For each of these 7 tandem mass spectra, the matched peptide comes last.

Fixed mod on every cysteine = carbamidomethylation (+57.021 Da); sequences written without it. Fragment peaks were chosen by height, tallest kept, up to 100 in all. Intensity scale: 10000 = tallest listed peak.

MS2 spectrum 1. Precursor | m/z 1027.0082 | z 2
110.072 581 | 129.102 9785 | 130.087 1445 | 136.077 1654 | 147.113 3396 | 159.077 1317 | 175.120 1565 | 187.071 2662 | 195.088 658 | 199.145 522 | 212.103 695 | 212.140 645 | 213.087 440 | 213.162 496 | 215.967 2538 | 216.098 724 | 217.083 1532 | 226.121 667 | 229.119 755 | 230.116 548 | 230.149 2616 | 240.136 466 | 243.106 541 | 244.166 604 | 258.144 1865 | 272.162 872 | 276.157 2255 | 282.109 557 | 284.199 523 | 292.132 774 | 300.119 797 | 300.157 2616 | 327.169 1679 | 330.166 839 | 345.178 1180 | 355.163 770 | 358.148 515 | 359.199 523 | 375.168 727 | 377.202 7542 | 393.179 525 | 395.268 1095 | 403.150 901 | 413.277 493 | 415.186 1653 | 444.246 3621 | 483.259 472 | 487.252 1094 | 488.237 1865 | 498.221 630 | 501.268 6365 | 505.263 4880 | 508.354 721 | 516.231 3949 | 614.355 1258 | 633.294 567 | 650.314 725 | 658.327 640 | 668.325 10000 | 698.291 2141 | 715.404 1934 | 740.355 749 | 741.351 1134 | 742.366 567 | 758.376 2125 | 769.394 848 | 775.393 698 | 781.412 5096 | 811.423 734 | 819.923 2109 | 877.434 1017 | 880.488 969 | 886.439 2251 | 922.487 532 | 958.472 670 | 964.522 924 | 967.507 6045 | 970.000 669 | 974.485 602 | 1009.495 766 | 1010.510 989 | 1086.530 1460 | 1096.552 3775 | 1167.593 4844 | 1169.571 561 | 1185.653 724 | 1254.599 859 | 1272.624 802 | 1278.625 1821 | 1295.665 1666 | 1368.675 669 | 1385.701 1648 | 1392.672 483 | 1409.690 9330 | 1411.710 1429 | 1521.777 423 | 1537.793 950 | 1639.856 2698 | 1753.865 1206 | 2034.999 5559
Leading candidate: DAIDTKNQAESVIYQTEK
Conf.: confident, 99%
Formula: C87H141N23O34 | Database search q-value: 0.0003 | Organism: Brachypodium distachyon | Neutral mass: 2052.002 Da
Interpreted peaks:
m/z 668.325: y5
m/z 129.102: y1-H2O
m/z 1409.690: y12
m/z 377.202: y3
m/z 967.507: y8
m/z 781.412: y6
m/z 505.263: y4
m/z 1167.593: y10
m/z 516.231: b5
m/z 1096.552: y9
m/z 147.113: y1
m/z 187.071: b2
m/z 230.149: internal TK
m/z 300.157: b3
m/z 276.157: y2
m/z 886.439: b8
m/z 758.376: b7
m/z 819.923: y14(2+)
m/z 258.144: y2-H2O
m/z 488.237: y4-NH3
m/z 1278.625: y11-NH3
m/z 327.169: internal DTK-H2O
m/z 1295.665: y11
m/z 136.077: imm(Y)
m/z 415.186: b4
m/z 1385.701: b13
m/z 217.083: internal DT
m/z 130.087: y1-NH3
m/z 159.077: a2
m/z 1753.865: y15
m/z 345.178: internal DTK
m/z 741.351: b7-NH3
m/z 487.252: y4-H2O
m/z 877.434: y15(2+)
m/z 880.488: y7
m/z 1537.793: y13
m/z 272.162: a3
m/z 1254.599: b12-H2O
m/z 769.394: y13(2+)
m/z 330.166: internal IDT
m/z 1272.624: b12
m/z 292.132: internal YQ
m/z 229.119: internal ID
m/z 740.355: b7-H2O
m/z 375.168: internal YQT-H2O
m/z 650.314: y5-H2O
m/z 212.103: internal QT-H2O
m/z 1368.675: b13-NH3
m/z 212.140: internal TK-H2O
m/z 498.221: b5-H2O
m/z 230.116: internal QT
m/z 393.179: internal YQT
m/z 359.199: y3-H2O
m/z 213.162: internal VI
m/z 1392.672: y12-NH3

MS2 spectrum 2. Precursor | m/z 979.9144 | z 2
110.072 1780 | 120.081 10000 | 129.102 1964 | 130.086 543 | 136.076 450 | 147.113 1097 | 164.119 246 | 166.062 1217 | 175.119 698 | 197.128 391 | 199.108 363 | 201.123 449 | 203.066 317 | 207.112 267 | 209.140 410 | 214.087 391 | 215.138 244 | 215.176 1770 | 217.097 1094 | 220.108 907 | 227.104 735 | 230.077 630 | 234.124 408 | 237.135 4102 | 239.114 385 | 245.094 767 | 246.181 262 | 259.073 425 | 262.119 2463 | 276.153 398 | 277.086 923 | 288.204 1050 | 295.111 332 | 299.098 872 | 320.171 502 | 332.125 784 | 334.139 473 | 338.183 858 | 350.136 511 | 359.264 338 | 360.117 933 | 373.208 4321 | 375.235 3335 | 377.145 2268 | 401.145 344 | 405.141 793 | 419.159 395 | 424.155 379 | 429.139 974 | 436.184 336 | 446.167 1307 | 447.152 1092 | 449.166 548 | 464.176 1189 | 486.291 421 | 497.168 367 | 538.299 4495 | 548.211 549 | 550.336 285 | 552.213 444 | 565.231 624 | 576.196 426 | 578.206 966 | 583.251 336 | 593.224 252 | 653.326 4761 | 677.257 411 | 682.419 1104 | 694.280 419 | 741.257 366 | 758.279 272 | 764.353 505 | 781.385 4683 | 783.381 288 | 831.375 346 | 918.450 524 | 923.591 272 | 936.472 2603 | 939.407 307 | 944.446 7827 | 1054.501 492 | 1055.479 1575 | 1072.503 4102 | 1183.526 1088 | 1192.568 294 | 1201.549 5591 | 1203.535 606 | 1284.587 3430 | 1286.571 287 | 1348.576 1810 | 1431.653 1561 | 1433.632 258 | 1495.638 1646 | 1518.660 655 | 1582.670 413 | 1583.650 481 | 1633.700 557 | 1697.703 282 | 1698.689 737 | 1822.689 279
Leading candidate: FNDSFM[+15.9949]EQYQDYSRL
Conf.: confident, 99%
Formula: C86H119N21O30S | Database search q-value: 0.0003 | Organism: Brachypodium distachyon | Neutral mass: 1957.814 Da
Interpreted peaks:
m/z 120.081: imm(F)
m/z 944.446: y7
m/z 1201.549: y9
m/z 653.326: y5
m/z 781.385: y6
m/z 538.299: y4
m/z 1072.503: y8
m/z 1284.587: y10-CH4SO
m/z 375.235: y3
m/z 262.119: b2
m/z 377.145: b3
m/z 1348.576: y10
m/z 1495.638: y11
m/z 1055.479: y8-NH3
m/z 1431.653: y11-CH4SO
m/z 446.167: b4-H2O
m/z 464.176: b4
m/z 447.152: b4-NH3
m/z 1183.526: y9-H2O
m/z 288.204: y2
m/z 360.117: b3-NH3
m/z 277.086: internal M[+15.9949]E
m/z 405.141: internal M[+15.9949]EQ
m/z 332.125: internal DSF-H2O
m/z 245.094: b2-NH3
m/z 230.077: internal ND
m/z 1633.700: y13-CH4SO
m/z 350.136: internal DSF
m/z 764.353: y6-NH3
m/z 1054.501: y8-H2O
m/z 136.076: imm(Y)
m/z 552.213: internal FM[+15.9949]EQ
m/z 259.073: internal M[+15.9949]E-H2O
m/z 694.280: b6-CH4SO
m/z 1582.670: y12
m/z 234.124: a2
m/z 424.155: internal FM[+15.9949]E
m/z 497.168: internal DSFM[+15.9949]
m/z 741.257: b6-NH3
m/z 436.184: a4
m/z 295.111: internal FM[+15.9949]
m/z 203.066: internal DS
m/z 1697.703: y13
m/z 758.279: b6
m/z 593.224: b5-H2O

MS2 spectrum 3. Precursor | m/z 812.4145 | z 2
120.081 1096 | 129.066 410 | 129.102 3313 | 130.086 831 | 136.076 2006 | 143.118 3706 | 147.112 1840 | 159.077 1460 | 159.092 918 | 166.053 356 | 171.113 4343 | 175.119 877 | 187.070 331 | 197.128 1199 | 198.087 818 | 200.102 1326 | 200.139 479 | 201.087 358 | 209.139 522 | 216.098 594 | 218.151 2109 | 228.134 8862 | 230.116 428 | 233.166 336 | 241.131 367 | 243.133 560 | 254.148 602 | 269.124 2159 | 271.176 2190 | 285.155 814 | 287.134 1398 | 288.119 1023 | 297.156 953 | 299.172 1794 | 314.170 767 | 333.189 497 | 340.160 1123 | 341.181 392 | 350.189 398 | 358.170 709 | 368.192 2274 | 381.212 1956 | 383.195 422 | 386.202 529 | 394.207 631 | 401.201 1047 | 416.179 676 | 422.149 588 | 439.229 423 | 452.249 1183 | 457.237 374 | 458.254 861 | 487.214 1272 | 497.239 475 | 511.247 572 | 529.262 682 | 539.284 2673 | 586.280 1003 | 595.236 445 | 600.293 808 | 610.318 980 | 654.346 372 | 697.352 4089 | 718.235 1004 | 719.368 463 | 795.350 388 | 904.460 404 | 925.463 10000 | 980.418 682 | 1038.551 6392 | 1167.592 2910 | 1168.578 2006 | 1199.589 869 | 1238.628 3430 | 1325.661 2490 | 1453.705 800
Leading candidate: VAGASAEILDSASAYAK
Conf.: confident, 99%
Formula: C70H114N18O26 | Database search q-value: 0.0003 | Organism: Brachypodium distachyon | Neutral mass: 1622.814 Da
Interpreted peaks:
m/z 925.463: y9
m/z 228.134: b3
m/z 1038.551: y10
m/z 171.113: b2
m/z 697.352: y7
m/z 143.118: a2
m/z 1238.628: y12
m/z 129.102: y1-H2O
m/z 1167.592: y11
m/z 539.284: y5
m/z 1325.661: y13
m/z 368.192: b5-H2O
m/z 271.176: a4
m/z 218.151: y2
m/z 136.076: imm(Y)
m/z 381.212: y3
m/z 147.112: y1
m/z 299.172: b4
m/z 159.077: internal AS
m/z 287.134: internal AGAS
m/z 200.102: internal AGA
m/z 452.249: y4
m/z 401.201: internal SAEI
m/z 288.119: internal SAE
m/z 586.280: b7
m/z 610.318: y6
m/z 130.086: y1-NH3
m/z 198.087: internal GAS-H2O
m/z 1453.705: y15
m/z 314.170: internal AEI
m/z 216.098: internal GAS
m/z 243.133: internal EI
m/z 386.202: b5
m/z 200.139: a3
m/z 230.116: internal ASA
m/z 439.229: b6-H2O
m/z 129.066: internal AG
m/z 795.350: y8-NH3
m/z 457.237: b6
m/z 201.087: internal AE

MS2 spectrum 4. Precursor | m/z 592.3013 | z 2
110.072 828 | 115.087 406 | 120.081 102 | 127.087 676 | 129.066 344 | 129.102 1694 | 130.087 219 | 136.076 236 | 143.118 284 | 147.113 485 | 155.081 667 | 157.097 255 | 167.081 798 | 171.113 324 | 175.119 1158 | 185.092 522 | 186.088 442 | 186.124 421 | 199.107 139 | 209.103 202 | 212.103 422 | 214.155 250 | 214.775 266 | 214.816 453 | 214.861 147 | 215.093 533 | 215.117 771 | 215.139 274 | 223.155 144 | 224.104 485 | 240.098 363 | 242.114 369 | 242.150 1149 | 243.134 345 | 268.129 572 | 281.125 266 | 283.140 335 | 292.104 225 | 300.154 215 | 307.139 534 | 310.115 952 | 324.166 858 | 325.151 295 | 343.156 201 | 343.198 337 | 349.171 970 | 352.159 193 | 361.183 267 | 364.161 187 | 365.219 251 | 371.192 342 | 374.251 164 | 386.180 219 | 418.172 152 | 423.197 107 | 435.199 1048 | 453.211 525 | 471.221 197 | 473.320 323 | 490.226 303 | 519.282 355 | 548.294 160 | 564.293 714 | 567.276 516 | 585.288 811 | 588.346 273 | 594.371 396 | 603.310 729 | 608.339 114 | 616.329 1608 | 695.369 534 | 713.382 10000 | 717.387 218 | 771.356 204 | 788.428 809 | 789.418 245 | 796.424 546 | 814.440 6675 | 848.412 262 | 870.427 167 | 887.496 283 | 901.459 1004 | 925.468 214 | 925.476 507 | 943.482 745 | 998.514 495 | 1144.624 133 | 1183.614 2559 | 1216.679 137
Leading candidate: AGGPSTPPGISDK
Conf.: confident, 99%
Formula: C50H82N14O19 | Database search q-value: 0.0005 | Organism: Brachypodium distachyon | Neutral mass: 1182.588 Da
Interpreted peaks:
m/z 713.382: y7
m/z 814.440: y8
m/z 129.102: y1-H2O
m/z 616.329: y6
m/z 901.459: y9
m/z 349.171: y3
m/z 167.081: internal PS-H2O
m/z 127.087: internal GP-CO
m/z 155.081: internal GP
m/z 796.424: y8-H2O
m/z 695.369: y7-H2O
m/z 453.211: b6-H2O
m/z 185.092: internal PS
m/z 567.276: internal PPGISD
m/z 998.514: y10
m/z 224.104: internal GPS-H2O
m/z 147.113: y1
m/z 186.088: b3
m/z 212.103: internal GGP
m/z 242.114: internal GPS
m/z 519.282: y5
m/z 129.066: b2
m/z 283.140: b4
m/z 171.113: internal GI
m/z 143.118: internal GI-CO
m/z 157.097: internal PS-CO
m/z 365.219: internal PPGI
m/z 130.087: y1-NH3
m/z 300.154: y6-NH3(2+)
m/z 471.221: b6
m/z 352.159: b5-H2O
m/z 199.107: internal TP

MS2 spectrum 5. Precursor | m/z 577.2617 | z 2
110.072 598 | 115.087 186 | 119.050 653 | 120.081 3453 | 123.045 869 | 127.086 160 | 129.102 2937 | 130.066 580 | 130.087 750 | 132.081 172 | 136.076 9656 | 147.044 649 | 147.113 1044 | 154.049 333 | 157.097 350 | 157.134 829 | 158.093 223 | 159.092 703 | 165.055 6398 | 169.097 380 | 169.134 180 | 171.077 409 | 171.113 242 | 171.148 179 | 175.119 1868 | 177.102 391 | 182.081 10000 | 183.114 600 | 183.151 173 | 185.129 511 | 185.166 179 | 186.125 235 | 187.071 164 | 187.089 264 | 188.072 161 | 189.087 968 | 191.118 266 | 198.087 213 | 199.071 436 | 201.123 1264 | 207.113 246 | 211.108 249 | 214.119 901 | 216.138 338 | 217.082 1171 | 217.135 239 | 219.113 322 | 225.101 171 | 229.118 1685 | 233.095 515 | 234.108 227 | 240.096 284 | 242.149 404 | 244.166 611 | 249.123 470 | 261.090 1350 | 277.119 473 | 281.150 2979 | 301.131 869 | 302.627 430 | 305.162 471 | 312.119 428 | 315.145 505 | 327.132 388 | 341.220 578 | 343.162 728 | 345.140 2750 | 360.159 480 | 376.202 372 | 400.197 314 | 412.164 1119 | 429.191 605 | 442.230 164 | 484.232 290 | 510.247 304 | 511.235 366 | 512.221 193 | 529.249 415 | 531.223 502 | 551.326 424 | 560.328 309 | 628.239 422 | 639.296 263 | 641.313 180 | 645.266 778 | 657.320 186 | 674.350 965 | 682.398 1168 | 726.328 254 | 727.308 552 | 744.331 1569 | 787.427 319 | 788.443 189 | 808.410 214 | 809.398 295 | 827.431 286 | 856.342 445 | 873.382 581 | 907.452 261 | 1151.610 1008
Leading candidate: SEQWNVEVY
Conf.: confident, 99%
Formula: C52H72N12O18 | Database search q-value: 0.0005 | Organism: Brachypodium distachyon | Neutral mass: 1152.509 Da
Interpreted peaks:
m/z 182.081: y1
m/z 136.076: imm(Y)
m/z 281.150: y2
m/z 345.140: b3
m/z 229.118: internal VE
m/z 744.331: b6
m/z 201.123: internal VE-CO
m/z 217.082: b2
m/z 189.087: a2
m/z 214.119: internal NV
m/z 301.131: internal WN
m/z 645.266: b5
m/z 343.162: internal NVE
m/z 159.092: imm(W)
m/z 429.191: internal QWN
m/z 873.382: b7
m/z 727.308: b6-NH3
m/z 315.145: internal QW
m/z 531.223: b4
m/z 856.342: b7-NH3
m/z 199.071: b2-H2O
m/z 628.239: b5-NH3
m/z 327.132: b3-H2O
m/z 400.197: internal WNV
m/z 726.328: b6-H2O
m/z 211.108: internal VE-H2O
m/z 186.125: internal NV-CO
m/z 442.230: internal NVEV

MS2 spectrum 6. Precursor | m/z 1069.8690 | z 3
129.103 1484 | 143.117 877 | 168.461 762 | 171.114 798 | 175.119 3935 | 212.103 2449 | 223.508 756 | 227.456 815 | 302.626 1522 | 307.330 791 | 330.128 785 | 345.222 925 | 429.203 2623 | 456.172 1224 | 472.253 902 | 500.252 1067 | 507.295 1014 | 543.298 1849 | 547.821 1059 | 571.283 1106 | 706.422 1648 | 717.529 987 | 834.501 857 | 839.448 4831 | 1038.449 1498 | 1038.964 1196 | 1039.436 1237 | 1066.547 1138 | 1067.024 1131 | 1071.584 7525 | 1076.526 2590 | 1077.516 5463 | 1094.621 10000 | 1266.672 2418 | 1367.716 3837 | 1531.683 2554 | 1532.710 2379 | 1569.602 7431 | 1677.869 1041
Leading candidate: VAEELQKYDPQNDPNVTGDPYKTLFVAR
Conf.: probable, 90%
Formula: C143H219N37O47 | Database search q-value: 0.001 | Organism: Brachypodium distachyon | Neutral mass: 3206.585 Da
Interpreted peaks:
m/z 1094.621: y9
m/z 839.448: y15(2+)
m/z 175.119: y1
m/z 1367.716: y12
m/z 429.203: b4
m/z 1076.526: b9
m/z 212.103: internal PN
m/z 1266.672: y11
m/z 706.422: y6
m/z 1066.547: y19(2+)
m/z 547.821: y9(2+)
m/z 1677.869: y15
m/z 345.222: y3
m/z 472.253: b8-H2O(2+)
m/z 143.117: a2
m/z 171.114: b2
m/z 330.128: internal AEE

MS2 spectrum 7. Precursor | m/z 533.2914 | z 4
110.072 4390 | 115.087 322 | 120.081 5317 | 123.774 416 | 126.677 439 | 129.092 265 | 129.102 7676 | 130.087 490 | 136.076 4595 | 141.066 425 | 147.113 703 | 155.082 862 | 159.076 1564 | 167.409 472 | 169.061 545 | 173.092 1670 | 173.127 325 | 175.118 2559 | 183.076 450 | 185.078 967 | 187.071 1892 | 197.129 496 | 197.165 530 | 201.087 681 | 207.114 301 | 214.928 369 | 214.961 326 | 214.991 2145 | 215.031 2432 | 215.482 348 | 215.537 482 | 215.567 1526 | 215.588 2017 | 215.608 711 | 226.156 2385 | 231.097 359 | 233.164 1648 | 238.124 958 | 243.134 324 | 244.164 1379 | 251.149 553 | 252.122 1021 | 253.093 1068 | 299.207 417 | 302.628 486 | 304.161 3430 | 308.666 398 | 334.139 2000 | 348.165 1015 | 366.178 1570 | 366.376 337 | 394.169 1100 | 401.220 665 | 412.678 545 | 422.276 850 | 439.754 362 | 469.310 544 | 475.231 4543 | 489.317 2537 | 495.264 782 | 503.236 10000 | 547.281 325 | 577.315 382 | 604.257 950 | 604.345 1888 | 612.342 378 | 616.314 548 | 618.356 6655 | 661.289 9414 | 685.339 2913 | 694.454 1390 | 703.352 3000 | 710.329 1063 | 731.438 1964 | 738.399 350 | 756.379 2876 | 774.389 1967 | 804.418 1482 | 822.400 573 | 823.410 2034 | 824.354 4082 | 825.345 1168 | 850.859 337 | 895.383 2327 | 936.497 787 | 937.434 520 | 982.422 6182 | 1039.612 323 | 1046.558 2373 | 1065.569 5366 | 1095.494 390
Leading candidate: EAPKPVVDAAEEEAPKPKPK
Conf.: probable, 90%
Formula: C95H156N24O31 | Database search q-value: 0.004 | Organism: Brachypodium distachyon | Neutral mass: 2129.136 Da
Interpreted peaks:
m/z 129.102: y1-H2O
m/z 1065.569: p(2+)
m/z 226.156: y2-H2O
m/z 604.345: b6-H2O
m/z 173.092: a2
m/z 694.454: y6
m/z 244.164: y2
m/z 710.329: b14-NH3(2+)
m/z 147.113: y1
m/z 201.087: b2
m/z 469.310: y4
m/z 130.087: y1-NH3
m/z 183.076: b2-H2O
m/z 299.207: y5(2+)
m/z 612.342: y11(2+)

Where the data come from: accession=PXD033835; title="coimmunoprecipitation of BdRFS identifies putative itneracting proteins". Source organism: Brachypodium distachyon. Digestion was done with trypsin. MS instrument: Q Exactive HF. These are deconvoluted peaks, so an ion of higher charge, the precursor included, can appear at its 1+ m/z.